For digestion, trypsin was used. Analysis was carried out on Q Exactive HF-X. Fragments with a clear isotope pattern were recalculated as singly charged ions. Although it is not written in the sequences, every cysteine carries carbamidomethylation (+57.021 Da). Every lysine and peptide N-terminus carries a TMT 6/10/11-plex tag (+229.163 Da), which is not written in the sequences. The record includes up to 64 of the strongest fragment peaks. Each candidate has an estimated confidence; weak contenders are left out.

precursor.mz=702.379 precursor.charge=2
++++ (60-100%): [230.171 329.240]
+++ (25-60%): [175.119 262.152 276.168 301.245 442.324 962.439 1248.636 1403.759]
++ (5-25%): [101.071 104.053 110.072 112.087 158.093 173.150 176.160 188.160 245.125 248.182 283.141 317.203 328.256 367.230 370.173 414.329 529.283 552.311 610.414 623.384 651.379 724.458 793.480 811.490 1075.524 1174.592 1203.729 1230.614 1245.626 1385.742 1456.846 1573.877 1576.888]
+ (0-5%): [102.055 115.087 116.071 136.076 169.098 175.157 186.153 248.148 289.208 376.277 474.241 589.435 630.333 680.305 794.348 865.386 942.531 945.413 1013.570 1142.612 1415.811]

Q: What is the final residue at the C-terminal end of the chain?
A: Arginine (R)

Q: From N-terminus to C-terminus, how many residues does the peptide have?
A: Residue count: 11.

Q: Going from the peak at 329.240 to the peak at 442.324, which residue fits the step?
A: The spacing comes out at 113.084. That corresponds to leucine or isoleucine (L/I), residue mass 113.084.

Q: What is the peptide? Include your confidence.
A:
  VLPANSMAESR, probability 99%

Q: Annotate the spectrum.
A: imm(E) at 102.055, imm(M) at 104.053, imm(R-NH3) at 112.087, y1-NH3 at 158.093, int(PA) at 169.098, y1 at 175.119, intact tag at 230.171, y2-NH3 at 245.125, y2 at 262.152, int(PAN) at 283.141, a1 at 301.245, b1 at 329.240, int(PANS) at 370.173, a2 at 414.329, b2 at 442.324, b4 at 610.414, y6 at 680.305, b5 at 724.458, b6-H2O at 793.480, y7 at 794.348, b6 at 811.490, y8 at 865.386, b7 at 942.531, y9-NH3 at 945.413, y9 at 962.439, b8 at 1013.570, y10 at 1075.524, b9 at 1142.612, precursor at 1403.759

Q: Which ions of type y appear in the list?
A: y1, y2, y6, y7, y8, y9 and y10.

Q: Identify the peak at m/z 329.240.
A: The ion observed at m/z 329.240 is b1. It represents the first residue (V), charge 1+.

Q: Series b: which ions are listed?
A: b1, b2, b4, b5, b6, b7, b8 and b9.

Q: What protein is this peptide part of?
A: Plasma membrane calcium-transporting ATPase 4 (ATP2B4, P23634), residues 8 to 18.